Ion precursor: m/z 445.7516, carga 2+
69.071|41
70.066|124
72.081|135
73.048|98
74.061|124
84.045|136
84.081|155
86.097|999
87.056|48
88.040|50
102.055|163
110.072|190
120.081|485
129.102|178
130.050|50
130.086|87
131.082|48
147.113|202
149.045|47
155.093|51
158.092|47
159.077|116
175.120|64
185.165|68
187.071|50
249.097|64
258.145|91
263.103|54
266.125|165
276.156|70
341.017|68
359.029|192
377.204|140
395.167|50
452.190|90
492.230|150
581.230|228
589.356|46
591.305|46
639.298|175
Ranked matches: {"TGASSLLNK": "probable, 90%"}
Modified residues: none | Molecular formula: C37H67N11O14 | Calculated monoisotopic mass: 889.4869 Da | Error: +2.0 ppm | Matched intensity: 36% | Bonds covered: 2 of 8
Peak annotations:
69.071|41 [none]
70.066|124 [none]
72.081|135 [none]
73.048|98 [none]
74.061|124 [a1]
84.045|136 [none]
84.081|155 [K-NH3 immonium]
86.097|999 [L/I immonium]
87.056|48 [N immonium]
88.040|50 [none]
102.055|163 [none]
110.072|190 [none]
120.081|485 [none]
129.102|178 [y1-H2O]
130.050|50 [none]
130.086|87 [y1-NH3]
131.082|48 [a2]
147.113|202 [y1]
149.045|47 [none]
155.093|51 [none]
158.092|47 [none]
159.077|116 [b2]
175.120|64 [none]
185.165|68 [none]
187.071|50 [none]
249.097|64 [none]
258.145|91 [none]
263.103|54 [none]
266.125|165 [none]
276.156|70 [none]
341.017|68 [none]
359.029|192 [none]
377.204|140 [none]
395.167|50 [none]
452.190|90 [none]
492.230|150 [none]
581.230|228 [none]
589.356|46 [none]
591.305|46 [none]
639.298|175 [none]

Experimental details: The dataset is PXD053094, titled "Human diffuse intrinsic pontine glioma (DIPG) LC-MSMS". The sample comes from Homo sapiens. Conditions of this sample: material: anti-Flag immunoprecipitate from whole-cell lysate; extract: Flag affinity pull-down, SDS-PAGE gel bands. Proteolysis was carried out with trypsin. Which instrument and fragmentation? Q Exactive HF and HCD.